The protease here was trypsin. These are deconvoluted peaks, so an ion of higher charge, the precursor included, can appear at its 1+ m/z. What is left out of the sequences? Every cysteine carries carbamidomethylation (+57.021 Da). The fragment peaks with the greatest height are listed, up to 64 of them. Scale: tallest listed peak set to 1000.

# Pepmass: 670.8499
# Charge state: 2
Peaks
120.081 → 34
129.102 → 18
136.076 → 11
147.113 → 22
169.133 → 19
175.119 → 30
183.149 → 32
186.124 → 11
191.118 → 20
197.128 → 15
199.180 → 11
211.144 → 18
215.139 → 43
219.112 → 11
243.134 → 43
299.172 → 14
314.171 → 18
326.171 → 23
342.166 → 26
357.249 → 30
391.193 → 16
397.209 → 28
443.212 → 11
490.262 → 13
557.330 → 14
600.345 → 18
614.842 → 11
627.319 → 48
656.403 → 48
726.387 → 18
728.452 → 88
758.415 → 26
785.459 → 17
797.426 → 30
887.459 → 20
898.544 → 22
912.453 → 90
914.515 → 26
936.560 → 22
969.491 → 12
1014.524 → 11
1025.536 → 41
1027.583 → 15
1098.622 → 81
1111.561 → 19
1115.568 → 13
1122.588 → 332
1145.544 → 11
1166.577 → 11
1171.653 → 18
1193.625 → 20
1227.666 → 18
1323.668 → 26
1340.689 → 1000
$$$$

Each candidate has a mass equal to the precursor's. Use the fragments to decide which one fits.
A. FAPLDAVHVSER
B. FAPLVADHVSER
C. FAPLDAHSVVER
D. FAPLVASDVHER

The answer is A.

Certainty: very high
Annotated peaks: 120.081 -> imm F, 175.119 -> y1, 191.118 -> a2, 219.112 -> b2, 326.171 -> PLD internal, 391.193 -> y3, 397.209 -> APLD internal, 490.262 -> y4, 627.319 -> y5, 726.387 -> y6, 797.426 -> y7, 912.453 -> y8, 1025.536 -> y9, 1122.588 -> y10, 1166.577 -> b11, 1193.625 -> y11, 1340.689 -> parent